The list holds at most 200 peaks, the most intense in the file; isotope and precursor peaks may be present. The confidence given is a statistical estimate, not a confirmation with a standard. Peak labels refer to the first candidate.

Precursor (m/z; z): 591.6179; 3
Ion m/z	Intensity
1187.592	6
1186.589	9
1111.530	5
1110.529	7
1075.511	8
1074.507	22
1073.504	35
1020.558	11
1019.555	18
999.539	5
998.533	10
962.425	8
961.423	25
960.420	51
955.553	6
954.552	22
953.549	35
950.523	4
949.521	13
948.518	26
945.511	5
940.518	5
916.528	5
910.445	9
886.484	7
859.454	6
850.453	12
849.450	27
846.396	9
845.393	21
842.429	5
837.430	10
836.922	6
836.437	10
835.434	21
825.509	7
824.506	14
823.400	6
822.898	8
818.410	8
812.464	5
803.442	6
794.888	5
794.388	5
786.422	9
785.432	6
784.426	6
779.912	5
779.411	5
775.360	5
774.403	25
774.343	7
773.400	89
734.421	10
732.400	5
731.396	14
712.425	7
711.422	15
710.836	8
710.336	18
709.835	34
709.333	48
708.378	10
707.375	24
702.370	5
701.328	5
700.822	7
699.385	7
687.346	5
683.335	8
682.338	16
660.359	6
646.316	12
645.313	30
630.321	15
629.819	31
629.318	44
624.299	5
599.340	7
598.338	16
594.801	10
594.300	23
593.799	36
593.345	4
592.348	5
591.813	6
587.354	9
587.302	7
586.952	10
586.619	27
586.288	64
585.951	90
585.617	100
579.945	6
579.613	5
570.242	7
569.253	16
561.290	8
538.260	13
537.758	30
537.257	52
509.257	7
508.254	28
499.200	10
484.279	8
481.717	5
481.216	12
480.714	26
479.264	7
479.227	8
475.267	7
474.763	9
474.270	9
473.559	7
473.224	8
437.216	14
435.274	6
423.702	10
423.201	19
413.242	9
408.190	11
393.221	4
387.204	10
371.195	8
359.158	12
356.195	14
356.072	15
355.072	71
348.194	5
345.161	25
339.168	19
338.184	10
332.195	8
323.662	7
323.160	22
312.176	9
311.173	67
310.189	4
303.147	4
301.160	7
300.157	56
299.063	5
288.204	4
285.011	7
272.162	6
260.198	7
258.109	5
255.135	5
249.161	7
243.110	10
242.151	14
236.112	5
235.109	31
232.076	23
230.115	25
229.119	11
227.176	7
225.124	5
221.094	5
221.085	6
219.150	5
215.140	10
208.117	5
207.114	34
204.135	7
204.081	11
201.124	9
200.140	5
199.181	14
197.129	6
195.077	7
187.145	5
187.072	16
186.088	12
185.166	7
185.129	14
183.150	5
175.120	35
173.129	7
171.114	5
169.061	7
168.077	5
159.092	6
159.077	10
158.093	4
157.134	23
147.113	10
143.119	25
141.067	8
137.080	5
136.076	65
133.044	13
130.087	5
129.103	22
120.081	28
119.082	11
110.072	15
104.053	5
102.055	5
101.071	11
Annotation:
- y1 +R, 175.120
- y3 +FD, 437.216
- y4 +A, 508.254
- y5 +H, 645.313
- y5^2, 323.160
- y7 +AE, 845.393
- y7^2, 423.201
- y8 +D, 960.420
- y8^2, 480.714
- y9 +I, 1073.504
- y9^2, 537.257
- y10 +I, 1186.589
- y10^2, 593.799
- y11^2 +A, 629.318
- y12^2 +C[+57.0215], 709.333
- y14^2 +GI, 794.388
- y15^2 +G, 822.898
- b2 +QG, 186.088
- b3 +G, 243.110
- b4 +I, 356.195
- y12-17^2, 700.822
- b2-18, 168.077
- b2-17, 169.061
- b4-18, 338.184
- b4-17, 339.168
- b5-17, 499.200
- b6-18, 569.253
- b6-17, 570.242
- b7-18, 682.338
- b9-18, 910.445
- b11-18, 1110.529
- b12-18^2, 624.299
- a1, 101.071
- a2, 158.093
- precursor-18^3, 585.617
- int. GI-28, 143.119
- int. AI-28, 157.134
- int. DA-28, 159.077
- int. GI, 171.114
- int. AI, 185.129
- int. DA, 187.072
- int. II-28, 199.181
- int. ID-28, 201.124
- int. C[+57.0215]A-28, 204.081
- int. II, 227.176
- int. ID, 229.119
- int. C[+57.0215]A, 232.076
- int. IDA, 300.157
- int. IC[+57.0215]A, 345.161
- int. AIID, 413.242
- immonium E, 102.055
- immonium H, 110.072
- immonium F, 120.081
- immonium C(cam), 133.044
- int. IDA iso1, 301.160
- y5^2 iso1, 323.662
- y7^2 iso1, 423.702
- y8^2 iso1, 481.216
- y8^2 iso2, 481.717
- y4 iso1, 509.257
- y9^2 iso1, 537.758
- y9^2 iso2, 538.260
- precursor-18^3 iso1, 585.951
- precursor-18^3 iso2, 586.288
- precursor-18^3 iso3, 586.619
- y10^2 iso1, 594.300
- y10^2 iso2, 594.801
- y11^2 iso1, 629.819
- y11^2 iso2, 630.321
- y5 iso1, 646.316
- b7-18 iso1, 683.335
- y12-17^2 iso1, 701.328
- y12^2 iso1, 709.835
- y12^2 iso2, 710.336
- y12^2 iso3, 710.836
- y14^2 iso1, 794.888
- y15^2 iso1, 823.400
- y7 iso1, 846.396
- y8 iso1, 961.423
- y8 iso2, 962.425
- y9 iso1, 1074.507
- y9 iso2, 1075.511
- b11-18 iso1, 1111.530
- y10 iso1, 1187.592
Top hit: QGGIC[+57.0215]AIIDAEHAFDR (0.99)
Modifications: carbamidomethylation on C5 | Chemical formula: C75H117N23O25S | Calculated monoisotopic mass: 1771.8312 Da | Share of listed intensity explained: 55% | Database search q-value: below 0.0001 | Neutral mass: 1771.832 Da | Order not fixed by the main ion series: A10-E11, F14-D15
Looks chimeric with: YGIDFIEAVR [z=2] - b2 221.094, y4 474.270, y5 587.354, y6 734.421, y7 849.450, y9 1019.555

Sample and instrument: Proteomic stable isotope probing was used to identify active members of mouse cecal microbiota that assimilate carbon from glucose. Cecal microbiota were incubated anaerobically in deoxygenated M9 medium with 100% U-13C glucose, and proteins were analysed by metaproteomics to measure 13C incorporation. Recorded for this sample: organism: mouse cecal microbiota; treatment: 100% U-13C glucose labelling; medium: deoxygenated M9 medium with 0.3 g/L sodium thioglycolate; setting: anaerobic incubation. The sample was digested using trypsin. The mass spectrometer used was Orbitrap Fusion Lumos, with HCD as the fragmentation method.